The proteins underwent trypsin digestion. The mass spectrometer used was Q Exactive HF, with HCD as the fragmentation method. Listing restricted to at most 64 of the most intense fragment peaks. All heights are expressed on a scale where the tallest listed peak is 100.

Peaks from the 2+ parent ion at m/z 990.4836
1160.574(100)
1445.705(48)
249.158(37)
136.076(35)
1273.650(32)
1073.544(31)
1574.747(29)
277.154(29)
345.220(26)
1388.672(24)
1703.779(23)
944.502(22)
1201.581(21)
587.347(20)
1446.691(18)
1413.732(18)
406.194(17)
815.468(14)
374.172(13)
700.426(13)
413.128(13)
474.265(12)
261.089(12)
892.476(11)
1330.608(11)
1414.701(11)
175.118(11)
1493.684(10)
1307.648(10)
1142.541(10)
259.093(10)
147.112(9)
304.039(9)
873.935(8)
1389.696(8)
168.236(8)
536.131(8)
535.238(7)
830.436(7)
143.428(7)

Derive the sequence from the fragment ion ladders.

Charge 2+ and m/z 990.4836 put the neutral mass of the precursor at 1978.953 Da.

y-ion ladder, read starting at the C-terminus, from H2O plus a proton (19.018):
y1 175.118: +156.100 = R
y3 345.220: +170.102 = possibly A + V, or G + L/I (order not shown)
y4 474.265: +129.045 = E
y5 587.347: +113.082 = L/I
y6 700.426: +113.079 = L/I
y7 815.468: +115.042 = D
y8 944.502: +129.034 = E
y9 1073.544: +129.042 = E
y10 1160.574: +87.030 = S
y11 1273.650: +113.076 = L/I
y12 1388.672: +115.022 = D
y13 1445.705: +57.033 = G
y14 1574.747: +129.042 = E
y15 1703.779: +129.032 = E
MH+ - last y ion: 276.18 = an open gap

b ladder from the N-terminus, baseline proton = 1.007:
b2 277.154: +276.147 = possibly L/I + Y (order not shown)
b3 406.194: +129.040 = E
b4 535.238: +129.044 = E

The steps fix [gap 276.147]EEGDLSEEDLLE[gap 170.102]R, where a mass stands for residues that they leave open. L is written for L/I.

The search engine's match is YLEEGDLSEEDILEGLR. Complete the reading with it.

- YL: calculated 276.147, observed 276.147
- GL: calculated 170.106, observed 170.102
Total: 1978.937 Da calculated, 1978.953 Da from the precursor.

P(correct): 90%
Fragment ions:
y1	175.118
y3	345.220
y4	474.265
y5	587.347
y6	700.426
y7	815.468
y8	944.502
y9	1073.544
y10	1160.574
y11	1273.650
y12	1388.672
y13	1445.705
y14	1574.747
y15	1703.779
b2	277.154
b3	406.194
b4	535.238
a2	249.158
internal EE	259.093
immonium Y	136.076